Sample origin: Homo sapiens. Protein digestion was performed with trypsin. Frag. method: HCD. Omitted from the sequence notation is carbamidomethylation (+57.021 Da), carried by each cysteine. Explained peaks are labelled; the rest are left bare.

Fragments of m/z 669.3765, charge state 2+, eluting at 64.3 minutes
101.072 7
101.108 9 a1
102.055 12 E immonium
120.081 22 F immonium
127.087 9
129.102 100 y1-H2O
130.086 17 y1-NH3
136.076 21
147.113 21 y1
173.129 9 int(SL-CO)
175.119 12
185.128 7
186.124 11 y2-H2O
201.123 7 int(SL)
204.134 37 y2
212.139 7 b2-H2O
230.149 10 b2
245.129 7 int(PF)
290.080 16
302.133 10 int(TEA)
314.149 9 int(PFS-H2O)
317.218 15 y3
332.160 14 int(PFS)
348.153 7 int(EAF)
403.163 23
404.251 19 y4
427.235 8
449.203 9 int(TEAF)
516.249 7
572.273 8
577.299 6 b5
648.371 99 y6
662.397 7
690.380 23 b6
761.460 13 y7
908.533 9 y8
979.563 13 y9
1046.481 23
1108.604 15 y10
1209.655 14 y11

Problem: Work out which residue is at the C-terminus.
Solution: That is lysine (K).

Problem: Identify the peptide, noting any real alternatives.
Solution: KTEAFIPFSLGK
Posterior probability: 99%

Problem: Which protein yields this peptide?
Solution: Cytochrome P450 2B6 (CYP2B6, P20813), residues 422 to 433.

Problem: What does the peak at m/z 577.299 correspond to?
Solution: Ion: b5. m/z: 577.299. Corresponds to the first 5 residues (KTEAF), charge 1+.